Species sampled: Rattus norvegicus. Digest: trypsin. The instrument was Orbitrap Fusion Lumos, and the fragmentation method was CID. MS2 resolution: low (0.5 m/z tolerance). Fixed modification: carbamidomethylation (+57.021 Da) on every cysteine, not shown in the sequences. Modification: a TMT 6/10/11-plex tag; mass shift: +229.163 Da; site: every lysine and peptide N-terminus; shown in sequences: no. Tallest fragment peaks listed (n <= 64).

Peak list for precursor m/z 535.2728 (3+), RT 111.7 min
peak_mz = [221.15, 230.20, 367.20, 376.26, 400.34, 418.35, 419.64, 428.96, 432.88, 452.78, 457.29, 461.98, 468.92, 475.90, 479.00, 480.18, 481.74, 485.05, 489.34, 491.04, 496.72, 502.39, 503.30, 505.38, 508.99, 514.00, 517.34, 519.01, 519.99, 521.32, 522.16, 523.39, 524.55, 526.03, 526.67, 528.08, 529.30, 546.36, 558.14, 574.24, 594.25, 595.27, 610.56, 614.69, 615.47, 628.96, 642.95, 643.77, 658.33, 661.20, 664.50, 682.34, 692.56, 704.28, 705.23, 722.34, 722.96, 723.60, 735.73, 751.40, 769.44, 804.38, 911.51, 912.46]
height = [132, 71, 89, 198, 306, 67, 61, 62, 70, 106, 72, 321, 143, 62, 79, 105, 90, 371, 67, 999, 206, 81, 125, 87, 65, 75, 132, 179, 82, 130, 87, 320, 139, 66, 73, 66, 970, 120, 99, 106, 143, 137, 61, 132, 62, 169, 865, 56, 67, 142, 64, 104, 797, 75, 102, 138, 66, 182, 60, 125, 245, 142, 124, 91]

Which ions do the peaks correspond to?
221.15 [y2]; 457.29 [y4]; 594.25 [y5]; 722.34 [y6]; 418.35 [y7^2+]; 461.98 [y8^2+]; 505.38 [y9^2+]; 682.34 [b4]; 769.44 [b5]; 574.24 [b8^2+]; 642.95 [b9^2+]; 692.56 [b10^2+]; 491.04 [b11^3+]; 704.28 [y6-H2O]; 452.78 [y8-H2O^2+]; 751.40 [b5-H2O]; 432.88 [b6-H2O^2+]; 529.30 [prec-H2O^3+]

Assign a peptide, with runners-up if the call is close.
FFASSIQHHVSD - 99%

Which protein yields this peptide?
2-aminomuconic semialdehyde dehydrogenase (Aldh8a1, D3ZXY4), residues 116 to 127; the same sequence is also encoded elsewhere (other genes: 1).

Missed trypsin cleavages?
The peptide contains none.

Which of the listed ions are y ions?
y2, y4, y5, y6, y7, y8 and y9.

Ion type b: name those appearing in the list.
b4, b5, b8, b9, b10 and b11.